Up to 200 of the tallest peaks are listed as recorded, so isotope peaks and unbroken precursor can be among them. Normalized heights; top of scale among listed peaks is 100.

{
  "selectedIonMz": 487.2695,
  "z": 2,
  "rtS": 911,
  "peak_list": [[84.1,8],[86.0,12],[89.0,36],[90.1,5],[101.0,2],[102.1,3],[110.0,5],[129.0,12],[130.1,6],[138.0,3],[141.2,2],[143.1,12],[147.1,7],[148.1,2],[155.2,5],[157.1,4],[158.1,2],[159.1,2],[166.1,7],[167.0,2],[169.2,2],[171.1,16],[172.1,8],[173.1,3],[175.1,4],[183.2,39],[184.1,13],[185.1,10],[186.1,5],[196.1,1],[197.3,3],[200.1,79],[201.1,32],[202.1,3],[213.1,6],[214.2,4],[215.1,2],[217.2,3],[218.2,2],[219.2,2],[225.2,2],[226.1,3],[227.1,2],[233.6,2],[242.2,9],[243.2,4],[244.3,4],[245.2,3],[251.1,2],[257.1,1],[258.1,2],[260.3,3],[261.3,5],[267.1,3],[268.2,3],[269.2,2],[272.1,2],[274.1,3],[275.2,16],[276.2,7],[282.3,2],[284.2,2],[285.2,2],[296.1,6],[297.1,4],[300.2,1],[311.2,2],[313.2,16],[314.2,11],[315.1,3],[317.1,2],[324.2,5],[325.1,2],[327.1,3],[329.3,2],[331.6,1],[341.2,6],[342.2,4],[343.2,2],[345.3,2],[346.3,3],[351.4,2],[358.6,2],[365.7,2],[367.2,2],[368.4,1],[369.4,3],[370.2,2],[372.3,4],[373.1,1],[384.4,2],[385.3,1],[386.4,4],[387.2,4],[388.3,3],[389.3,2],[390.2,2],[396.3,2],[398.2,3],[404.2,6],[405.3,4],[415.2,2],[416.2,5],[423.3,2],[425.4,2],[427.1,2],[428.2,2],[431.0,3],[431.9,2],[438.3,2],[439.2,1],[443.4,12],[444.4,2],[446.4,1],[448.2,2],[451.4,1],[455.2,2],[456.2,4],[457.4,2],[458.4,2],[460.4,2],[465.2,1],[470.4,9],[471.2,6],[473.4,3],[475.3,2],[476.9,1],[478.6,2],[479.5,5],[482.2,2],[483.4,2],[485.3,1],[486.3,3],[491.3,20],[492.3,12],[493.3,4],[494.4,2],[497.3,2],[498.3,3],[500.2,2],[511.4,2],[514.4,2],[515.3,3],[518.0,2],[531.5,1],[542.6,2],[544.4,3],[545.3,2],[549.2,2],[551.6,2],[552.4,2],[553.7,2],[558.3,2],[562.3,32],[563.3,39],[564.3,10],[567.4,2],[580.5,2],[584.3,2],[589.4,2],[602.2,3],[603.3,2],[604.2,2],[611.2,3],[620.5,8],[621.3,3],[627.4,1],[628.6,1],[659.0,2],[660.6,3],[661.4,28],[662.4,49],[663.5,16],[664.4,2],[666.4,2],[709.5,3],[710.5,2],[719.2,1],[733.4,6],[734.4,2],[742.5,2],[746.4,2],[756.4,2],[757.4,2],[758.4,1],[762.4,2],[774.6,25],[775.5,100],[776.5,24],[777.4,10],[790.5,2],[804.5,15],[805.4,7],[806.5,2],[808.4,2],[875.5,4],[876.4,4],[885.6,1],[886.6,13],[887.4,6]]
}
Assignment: AQLVASEGAK
How sure: secure, 99%
Modified residues: none; Calculated monoisotopic mass: 972.5240 Da; Error: +0.4 ppm; Bond coverage: 8 of 9; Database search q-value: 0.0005; Protein: G protein gamma domain-containing protein (TGME49_252880, S8FDT0); Organism: Toxoplasma gondii; Neutral mass: 972.524 Da
Matched peaks:
* 86.0 = imm L/I
* 129.0 = y1-H2O
* 147.1 = y1
* 183.2 = b2-NH3
* 200.1 = b2
* 218.2 = y2
* 275.2 = y3
* 285.2 = a3
* 296.1 = b3-NH3
* 313.2 = b3
* 404.2 = y4
* 491.3 = y5
* 562.3 = y6
* 661.4 = y7
* 774.6 = y8

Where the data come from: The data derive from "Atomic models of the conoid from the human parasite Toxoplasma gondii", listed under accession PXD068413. The sample comes from Toxoplasma gondii. The digestion used trypsin. These spectra were measured on Orbitrap Eclipse. Fragment m/z values are accurate only to about 0.5.